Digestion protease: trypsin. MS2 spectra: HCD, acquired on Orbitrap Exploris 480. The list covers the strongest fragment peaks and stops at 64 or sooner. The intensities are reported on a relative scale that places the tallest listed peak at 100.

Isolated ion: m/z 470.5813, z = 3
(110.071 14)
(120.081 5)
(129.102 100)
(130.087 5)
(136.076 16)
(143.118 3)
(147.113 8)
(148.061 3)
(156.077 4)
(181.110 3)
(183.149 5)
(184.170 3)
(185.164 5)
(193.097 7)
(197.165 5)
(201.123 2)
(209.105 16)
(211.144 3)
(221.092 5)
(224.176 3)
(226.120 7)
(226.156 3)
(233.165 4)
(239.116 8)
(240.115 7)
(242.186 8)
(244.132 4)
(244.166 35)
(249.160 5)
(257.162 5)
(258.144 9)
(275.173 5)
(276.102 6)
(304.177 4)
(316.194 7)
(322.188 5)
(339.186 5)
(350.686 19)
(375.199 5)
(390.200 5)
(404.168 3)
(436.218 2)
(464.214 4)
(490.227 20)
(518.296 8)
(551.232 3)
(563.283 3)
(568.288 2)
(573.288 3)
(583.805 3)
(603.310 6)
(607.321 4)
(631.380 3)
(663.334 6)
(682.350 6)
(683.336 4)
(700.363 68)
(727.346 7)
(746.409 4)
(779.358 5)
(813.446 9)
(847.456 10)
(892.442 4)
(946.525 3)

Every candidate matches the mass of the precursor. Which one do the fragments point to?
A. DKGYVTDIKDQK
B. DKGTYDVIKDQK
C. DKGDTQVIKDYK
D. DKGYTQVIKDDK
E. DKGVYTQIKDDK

Candidate A. The matched b and y ions number 16 for A, 11 for B, 3 for C, 5 for D and 6 for E.

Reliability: confident
Fragment matches:
| m/z | ion |
|---|---|
| 129.102 | y1-18 |
| 130.087 | y1-17 |
| 136.076 | imm(Y) |
| 147.113 | y1 |
| 226.120 | b2-18 |
| 244.132 | b2 |
| 257.162 | y2-18 |
| 258.144 | y2-17 |
| 275.173 | y2 |
| 316.194 | y5(2+) |
| 390.200 | y3 |
| 436.218 | a4 |
| 464.214 | b4 |
| 518.296 | y4 |
| 563.283 | b5 |
| 568.288 | b10(2+) |
| 583.805 | y10(2+) |
| 631.380 | y5 |
| 746.409 | y6 |
| 779.358 | b7 |
| 847.456 | y7 |
| 892.442 | b8 |
| 946.525 | y8 |